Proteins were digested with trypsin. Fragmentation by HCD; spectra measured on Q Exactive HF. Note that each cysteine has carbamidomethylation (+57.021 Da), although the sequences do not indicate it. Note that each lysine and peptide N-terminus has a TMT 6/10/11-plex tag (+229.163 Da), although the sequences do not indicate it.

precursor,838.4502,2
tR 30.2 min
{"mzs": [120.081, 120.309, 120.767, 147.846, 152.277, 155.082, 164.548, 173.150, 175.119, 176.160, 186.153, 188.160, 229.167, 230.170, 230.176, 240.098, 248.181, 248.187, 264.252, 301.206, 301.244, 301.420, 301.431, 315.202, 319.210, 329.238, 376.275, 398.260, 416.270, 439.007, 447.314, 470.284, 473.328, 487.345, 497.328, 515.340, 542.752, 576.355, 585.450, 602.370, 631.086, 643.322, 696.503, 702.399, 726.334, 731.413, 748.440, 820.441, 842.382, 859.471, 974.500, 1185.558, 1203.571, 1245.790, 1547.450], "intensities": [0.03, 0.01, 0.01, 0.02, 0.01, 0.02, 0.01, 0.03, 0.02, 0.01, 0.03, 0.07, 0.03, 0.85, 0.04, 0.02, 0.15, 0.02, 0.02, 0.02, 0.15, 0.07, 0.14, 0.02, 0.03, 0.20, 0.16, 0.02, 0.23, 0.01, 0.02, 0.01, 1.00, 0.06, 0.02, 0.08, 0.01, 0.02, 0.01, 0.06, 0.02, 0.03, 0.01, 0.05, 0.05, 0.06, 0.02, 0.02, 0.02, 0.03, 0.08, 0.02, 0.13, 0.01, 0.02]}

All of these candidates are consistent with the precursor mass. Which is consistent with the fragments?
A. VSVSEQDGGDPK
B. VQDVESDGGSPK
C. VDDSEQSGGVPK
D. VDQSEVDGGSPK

Answer: A (VSVSEQDGGDPK). Matched b and y ions by option: 11 for A, 4 for B, 4 for C and 4 for D.

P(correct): 99%
Identified fragments:
m/z 230.170: tag ion
m/z 301.244: a1+
m/z 329.238: b1+
m/z 376.275: y1+
m/z 398.260: b2-H2O+
m/z 416.270: b2+
m/z 473.328: y2+
m/z 487.345: a3+
m/z 497.328: b3-H2O+
m/z 515.340: b3+
m/z 602.370: b4+
m/z 702.399: y5+
m/z 731.413: b5+
m/z 859.471: b6+
m/z 974.500: b7+
m/z 1185.558: b10-H2O+
m/z 1203.571: b10+